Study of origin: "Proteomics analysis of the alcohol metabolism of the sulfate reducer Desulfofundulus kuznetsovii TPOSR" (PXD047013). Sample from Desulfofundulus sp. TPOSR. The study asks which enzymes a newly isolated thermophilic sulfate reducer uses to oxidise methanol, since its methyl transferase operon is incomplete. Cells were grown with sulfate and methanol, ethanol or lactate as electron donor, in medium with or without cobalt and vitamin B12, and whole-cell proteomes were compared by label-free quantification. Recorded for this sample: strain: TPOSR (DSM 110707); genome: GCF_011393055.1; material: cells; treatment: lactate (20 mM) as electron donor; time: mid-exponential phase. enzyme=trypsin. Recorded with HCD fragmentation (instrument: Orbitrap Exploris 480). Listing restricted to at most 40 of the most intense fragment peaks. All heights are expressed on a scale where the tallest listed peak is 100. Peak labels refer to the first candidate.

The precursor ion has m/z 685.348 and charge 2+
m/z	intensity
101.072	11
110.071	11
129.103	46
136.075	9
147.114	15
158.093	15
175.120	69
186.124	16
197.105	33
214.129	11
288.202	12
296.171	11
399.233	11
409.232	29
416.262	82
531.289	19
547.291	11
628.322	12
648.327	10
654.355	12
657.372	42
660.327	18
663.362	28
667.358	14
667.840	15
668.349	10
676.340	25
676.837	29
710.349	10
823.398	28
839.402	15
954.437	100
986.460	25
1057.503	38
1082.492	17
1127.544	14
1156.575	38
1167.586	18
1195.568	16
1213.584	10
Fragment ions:
- 175.120: y1
- 288.202: y2
- 416.262: y3
- 531.289: y4
- 660.327: y5
- 823.398: y6
- 986.460: y7
- 1057.503: y8
- 1156.575: y9
- 214.129: b2
- 547.291: b5
- 710.349: b6
- 839.402: b7
- 954.437: b8
- 1082.492: b9
- 1195.568: b10
- 158.093: y1-NH3
- 399.233: y3-NH3
- 648.327: y10-NH3++
- 197.105: b2-NH3
- 296.171: b3-NH3
- 1167.586: a10
- 676.340: p-H2O++
- 676.837: p-NH3++
- 101.072: immonium Q
- 136.075: immonium Y
Peptide: GRVAYYEDQLR, near certain
Modifications: none
Elemental formula: C60H92N18O19
Calculated mass: 1368.6786 Da
Intensity explained: 71%
Bonds covered: 9 of 10
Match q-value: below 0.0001
Protein match: Methionine synthase II (Cobalamin-independent) (SAMN02745219_00626, A0A1M6CC59)
Protein positions: 150-160
Order taken from the database: G1-R2